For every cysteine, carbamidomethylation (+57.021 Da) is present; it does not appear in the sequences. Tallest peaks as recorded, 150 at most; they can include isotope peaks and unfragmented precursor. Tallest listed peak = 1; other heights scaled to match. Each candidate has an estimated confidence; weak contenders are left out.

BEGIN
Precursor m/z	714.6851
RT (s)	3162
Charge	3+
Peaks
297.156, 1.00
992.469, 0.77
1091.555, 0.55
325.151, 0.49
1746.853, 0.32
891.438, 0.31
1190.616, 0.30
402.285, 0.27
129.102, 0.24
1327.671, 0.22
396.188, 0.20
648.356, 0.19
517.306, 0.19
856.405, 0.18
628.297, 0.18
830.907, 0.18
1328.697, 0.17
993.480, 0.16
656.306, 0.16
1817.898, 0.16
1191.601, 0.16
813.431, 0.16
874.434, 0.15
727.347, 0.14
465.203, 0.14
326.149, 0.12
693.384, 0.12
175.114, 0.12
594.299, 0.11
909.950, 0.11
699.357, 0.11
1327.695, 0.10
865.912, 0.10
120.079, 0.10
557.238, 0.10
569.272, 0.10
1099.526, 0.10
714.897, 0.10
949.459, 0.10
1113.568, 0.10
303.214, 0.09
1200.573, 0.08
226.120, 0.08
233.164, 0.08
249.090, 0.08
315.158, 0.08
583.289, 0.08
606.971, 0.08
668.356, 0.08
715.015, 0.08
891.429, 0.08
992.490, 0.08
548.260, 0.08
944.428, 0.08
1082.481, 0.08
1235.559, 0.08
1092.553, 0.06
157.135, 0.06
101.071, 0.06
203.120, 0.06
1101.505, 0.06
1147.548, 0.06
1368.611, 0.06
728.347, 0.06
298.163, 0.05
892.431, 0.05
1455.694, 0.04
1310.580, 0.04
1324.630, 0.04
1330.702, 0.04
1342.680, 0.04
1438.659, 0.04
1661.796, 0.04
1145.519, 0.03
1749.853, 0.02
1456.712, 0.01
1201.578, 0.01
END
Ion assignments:
101.071: Q immonium
120.079: F immonium
297.156: a4
303.214: y2
325.151: b4
396.188: b5
402.285: y3
465.203: b6-H2O
517.306: y4
648.356: y5
891.438: y7
992.490: y8
1091.555: y9
1092.553: y9 iso1
1190.616: y10
1327.671: y11
1746.853: y15
1817.898: y16
Peptide: [-17.0265]-QGGVASGFQHVVTNEMDVKR (very strong, 99%)
Calculated monoisotopic mass: 2141.0324 Da
Error: +0.5 ppm
Intensity explained: 44%
Measured neutral mass: 2141.033 Da

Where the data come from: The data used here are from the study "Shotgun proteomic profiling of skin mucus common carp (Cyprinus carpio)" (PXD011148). Species sampled: Cyprinus carpio. Digestion of the proteins employed trypsin. What were the spectra measured on? TripleTOF 5600.